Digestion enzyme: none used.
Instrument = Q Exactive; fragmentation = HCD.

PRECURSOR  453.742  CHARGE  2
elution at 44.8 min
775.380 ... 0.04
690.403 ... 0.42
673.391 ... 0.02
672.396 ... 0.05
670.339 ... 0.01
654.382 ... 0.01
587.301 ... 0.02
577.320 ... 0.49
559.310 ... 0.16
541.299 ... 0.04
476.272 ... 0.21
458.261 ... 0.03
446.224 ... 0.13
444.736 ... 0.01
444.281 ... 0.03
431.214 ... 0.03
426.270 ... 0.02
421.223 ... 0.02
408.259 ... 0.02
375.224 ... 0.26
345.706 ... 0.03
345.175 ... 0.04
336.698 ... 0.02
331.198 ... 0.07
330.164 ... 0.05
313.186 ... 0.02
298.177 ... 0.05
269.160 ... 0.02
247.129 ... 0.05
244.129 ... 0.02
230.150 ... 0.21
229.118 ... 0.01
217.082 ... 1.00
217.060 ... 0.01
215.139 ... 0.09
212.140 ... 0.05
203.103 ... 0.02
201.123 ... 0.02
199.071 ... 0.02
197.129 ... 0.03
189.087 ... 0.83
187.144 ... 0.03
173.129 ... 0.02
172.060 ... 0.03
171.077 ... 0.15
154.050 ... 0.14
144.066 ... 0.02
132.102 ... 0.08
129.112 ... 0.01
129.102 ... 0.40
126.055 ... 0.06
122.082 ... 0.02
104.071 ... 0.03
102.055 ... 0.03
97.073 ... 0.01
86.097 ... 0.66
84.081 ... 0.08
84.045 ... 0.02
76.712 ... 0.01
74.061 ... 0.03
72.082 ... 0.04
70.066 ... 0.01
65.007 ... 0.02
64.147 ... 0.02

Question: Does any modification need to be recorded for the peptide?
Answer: No modification to report.

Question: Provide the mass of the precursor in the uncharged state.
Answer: Neutral mass: 905.469 Da; formula: (m/z − 1.00728) × 2.

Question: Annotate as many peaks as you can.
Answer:
| m/z | ion |
|---|---|
| 132.10 | y1 |
| 247.13 | y2 |
| 375.22 | y3 |
| 476.27 | y4 |
| 577.32 | y5 |
| 690.40 | y6 |
| 345.71 | y6^2+ |
| 217.08 | b2 |
| 330.16 | b3 |
| 431.21 | b4 |
| 775.38 | b7 |
| 229.12 | y2-18 |
| 458.26 | y4-18 |
| 559.31 | y5-18 |
| 672.40 | y6-18 |
| 336.70 | y6-18^2+ |
| 199.07 | b2-18 |
| 189.09 | a2 |
| 444.74 | p-18^2+ |
| 187.14 | int(IT-28) |
| 197.13 | int(IT-18) |
| 203.10 | int(TT) |
| 212.14 | int(TK-18) |
| 215.14 | int(IT) |
| 230.15 | int(TK) |
| 244.13 | int(KD) |
| 313.19 | int(TTK-18) |
| 331.20 | int(TTK) |
| 345.18 | int(TKD) |
| 444.28 | int(ITTK) |
| 446.22 | int(TTKD) |
| 74.06 | immonium T |
| 84.05 | immonium E-18 |
| 84.08 | immonium K-17 |
| 86.10 | immonium L/I |
| 102.06 | immonium E |

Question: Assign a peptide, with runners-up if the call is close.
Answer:
* SEITTKDL [99%]